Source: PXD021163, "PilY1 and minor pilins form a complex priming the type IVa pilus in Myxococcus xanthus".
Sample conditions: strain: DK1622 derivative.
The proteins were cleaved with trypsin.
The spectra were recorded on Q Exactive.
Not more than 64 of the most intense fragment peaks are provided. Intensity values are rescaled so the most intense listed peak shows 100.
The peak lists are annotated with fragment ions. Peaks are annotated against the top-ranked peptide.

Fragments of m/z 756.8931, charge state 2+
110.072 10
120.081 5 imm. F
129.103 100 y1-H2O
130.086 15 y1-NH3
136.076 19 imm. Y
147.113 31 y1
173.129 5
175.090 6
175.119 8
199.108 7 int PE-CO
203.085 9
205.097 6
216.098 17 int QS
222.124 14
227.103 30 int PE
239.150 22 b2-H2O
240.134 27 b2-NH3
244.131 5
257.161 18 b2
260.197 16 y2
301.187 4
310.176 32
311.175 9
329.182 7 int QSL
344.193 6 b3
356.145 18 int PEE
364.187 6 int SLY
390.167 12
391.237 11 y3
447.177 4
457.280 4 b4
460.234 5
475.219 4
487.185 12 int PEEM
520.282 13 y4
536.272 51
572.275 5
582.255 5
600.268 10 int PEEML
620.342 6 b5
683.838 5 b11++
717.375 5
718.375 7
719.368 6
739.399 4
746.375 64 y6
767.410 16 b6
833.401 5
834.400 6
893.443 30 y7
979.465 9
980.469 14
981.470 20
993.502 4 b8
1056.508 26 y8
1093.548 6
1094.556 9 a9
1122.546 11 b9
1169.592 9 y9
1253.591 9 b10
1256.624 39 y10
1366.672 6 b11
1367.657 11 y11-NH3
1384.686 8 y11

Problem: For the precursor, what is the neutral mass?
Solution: Taking the proton mass 1.00728 off the m/z and then multiplying by 2 gives 1511.772 Da.

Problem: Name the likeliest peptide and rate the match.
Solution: {"KQSLYFPEEMLK": "very strong, 99%"}

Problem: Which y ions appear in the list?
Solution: y1, y2, y3, y4, y6, y7, y8, y9, y10 and y11.